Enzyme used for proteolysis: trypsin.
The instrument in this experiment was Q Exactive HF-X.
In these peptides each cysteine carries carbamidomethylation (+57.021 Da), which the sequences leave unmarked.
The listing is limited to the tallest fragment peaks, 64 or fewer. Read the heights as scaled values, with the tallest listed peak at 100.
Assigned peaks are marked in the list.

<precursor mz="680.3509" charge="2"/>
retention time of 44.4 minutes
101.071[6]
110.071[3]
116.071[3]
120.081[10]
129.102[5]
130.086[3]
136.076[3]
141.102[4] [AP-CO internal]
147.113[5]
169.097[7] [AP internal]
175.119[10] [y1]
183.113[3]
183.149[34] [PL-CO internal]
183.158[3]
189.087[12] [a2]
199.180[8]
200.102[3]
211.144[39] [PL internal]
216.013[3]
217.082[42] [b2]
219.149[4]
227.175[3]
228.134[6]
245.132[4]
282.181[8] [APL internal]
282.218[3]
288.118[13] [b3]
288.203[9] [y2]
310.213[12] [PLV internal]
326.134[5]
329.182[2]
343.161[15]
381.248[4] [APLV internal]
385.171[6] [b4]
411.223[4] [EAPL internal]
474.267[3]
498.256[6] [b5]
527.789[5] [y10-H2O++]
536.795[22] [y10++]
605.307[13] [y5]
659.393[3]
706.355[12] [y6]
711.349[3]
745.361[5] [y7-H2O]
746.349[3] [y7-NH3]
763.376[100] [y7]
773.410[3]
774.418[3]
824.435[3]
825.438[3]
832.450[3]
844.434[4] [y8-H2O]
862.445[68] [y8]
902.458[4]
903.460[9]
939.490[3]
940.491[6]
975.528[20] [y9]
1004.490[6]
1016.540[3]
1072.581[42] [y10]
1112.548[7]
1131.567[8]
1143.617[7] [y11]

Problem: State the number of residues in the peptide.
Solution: 13 residues long.

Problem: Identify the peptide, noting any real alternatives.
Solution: SEAPLVGTGMELR
Reliability: 0.99
Probable co-eluting peptide: LNDLEDALQQAK [z=2] - 147.113 = y1, 228.134 = b2, 343.161 = b3, 474.267 = y4, 773.410 = y7, 902.458 = y8